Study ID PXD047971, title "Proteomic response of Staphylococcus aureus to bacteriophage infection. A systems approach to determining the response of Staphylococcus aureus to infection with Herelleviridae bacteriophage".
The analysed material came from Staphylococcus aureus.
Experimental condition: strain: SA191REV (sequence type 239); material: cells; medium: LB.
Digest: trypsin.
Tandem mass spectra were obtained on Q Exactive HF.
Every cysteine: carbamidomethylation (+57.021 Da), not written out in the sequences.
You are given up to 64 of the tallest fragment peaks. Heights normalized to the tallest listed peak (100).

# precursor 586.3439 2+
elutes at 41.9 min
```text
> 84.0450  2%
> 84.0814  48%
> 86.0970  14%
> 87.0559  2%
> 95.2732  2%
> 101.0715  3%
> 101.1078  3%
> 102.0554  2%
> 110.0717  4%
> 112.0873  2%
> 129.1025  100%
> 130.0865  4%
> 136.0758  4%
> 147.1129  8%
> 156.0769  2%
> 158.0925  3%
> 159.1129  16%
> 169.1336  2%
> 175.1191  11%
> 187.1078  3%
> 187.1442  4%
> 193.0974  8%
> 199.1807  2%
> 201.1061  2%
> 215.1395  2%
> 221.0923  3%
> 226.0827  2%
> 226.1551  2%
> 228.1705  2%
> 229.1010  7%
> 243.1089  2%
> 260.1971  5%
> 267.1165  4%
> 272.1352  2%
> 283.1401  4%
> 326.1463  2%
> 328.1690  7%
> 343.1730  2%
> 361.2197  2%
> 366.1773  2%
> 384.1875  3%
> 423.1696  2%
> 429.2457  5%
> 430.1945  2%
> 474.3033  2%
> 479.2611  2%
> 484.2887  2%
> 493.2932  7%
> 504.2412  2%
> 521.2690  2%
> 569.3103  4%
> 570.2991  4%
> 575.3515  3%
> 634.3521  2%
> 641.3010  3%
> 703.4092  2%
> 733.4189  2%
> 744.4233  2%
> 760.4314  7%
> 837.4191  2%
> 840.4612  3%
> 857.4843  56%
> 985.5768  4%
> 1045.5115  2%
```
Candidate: SVKPGQTISVR - 0.99
Modifications: none
Molecular formula: C50H90N16O16
Monoisotopic mass: 1170.6721 Da
Intensity explained: 48%
Bonds covered: 8 of 10
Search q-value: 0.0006
Source protein: Small ribosomal subunit protein uS4 (rpsD, P66562)
Residues: 132-142
Species: Staphylococcus aureus
Fragment ions: 84.0450: imm. Q-17; 84.0814: imm. K-17; 86.0970: imm. L/I; 101.0715: imm. Q; 101.1078: imm. K; 112.0873: imm. R-17; 158.0925: y1-17; 159.1129: a2; 175.1191: y1; 187.1078: b2; 283.1401: int(PGQ); 361.2197: y3; 384.1875: int(PGQT); 429.2457: y8^2+; 474.3033: y4; 484.2887: y9-18^2+; 493.2932: y9^2+; 575.3515: y5; 703.4092: y6; 760.4314: y7; 840.4612: y8-17; 857.4843: y8; 985.5768: y9